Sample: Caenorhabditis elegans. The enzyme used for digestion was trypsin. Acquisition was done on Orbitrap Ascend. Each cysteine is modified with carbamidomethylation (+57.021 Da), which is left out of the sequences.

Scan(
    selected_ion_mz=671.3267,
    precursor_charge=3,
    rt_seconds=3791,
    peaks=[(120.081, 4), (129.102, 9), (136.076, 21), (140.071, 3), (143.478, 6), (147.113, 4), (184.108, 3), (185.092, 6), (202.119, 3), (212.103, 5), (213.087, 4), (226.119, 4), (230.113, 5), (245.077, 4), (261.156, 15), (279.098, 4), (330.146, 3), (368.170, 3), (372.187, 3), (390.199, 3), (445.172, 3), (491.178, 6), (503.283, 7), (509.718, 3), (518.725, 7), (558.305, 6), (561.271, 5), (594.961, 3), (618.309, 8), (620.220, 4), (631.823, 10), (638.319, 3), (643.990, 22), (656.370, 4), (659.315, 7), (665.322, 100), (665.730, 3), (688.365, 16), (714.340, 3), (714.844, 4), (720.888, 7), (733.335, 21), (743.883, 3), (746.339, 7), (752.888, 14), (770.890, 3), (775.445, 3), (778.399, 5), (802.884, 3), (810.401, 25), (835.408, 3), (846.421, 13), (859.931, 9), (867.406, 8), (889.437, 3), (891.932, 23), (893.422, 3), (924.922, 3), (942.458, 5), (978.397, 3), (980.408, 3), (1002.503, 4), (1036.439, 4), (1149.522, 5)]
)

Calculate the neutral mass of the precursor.
The m/z less the proton mass (1.00728), all multiplied by 3, is 2010.958 Da.

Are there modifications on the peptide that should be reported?
Yes, oxidation on M7.

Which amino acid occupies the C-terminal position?
Lysine, i.e. K.

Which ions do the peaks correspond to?
y1-H2O 129.102, imm(Y) 136.076, y1 147.113, a2 202.119, b2-H2O 212.103, b2-NH3 213.087, b2 230.113, internal DE 245.077, y2 261.156, internal YD 279.098, y3-H2O 372.187, y3 390.199, b4-NH3 491.178, y4 503.283, b8-NH3^2 518.725, y9^2 558.305, y14^3 594.961, y5 618.309, b5-NH3 620.220, y10^2 631.823, y11-CH4SO^2 656.370, precursor-H2O^3 665.322, y11^2 688.365, y12-CH4SO^2 720.888, y6 733.335, y12-H2O^2 743.883, b12-H2O^2 746.339, y12^2 752.888, y13-CH4SO^2 778.399, b13-H2O^2 802.884, y13^2 810.401, y7 846.421, y14-CH4SO^2 859.931, b14-H2O^2 867.406, y14^2 891.932, b15-NH3^2 924.922, y15^2 942.458, b8-NH3 1036.439, b9-NH3 1149.522

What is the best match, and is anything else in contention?
QTYDELM(+15.99)RIIDDLENK (0.99)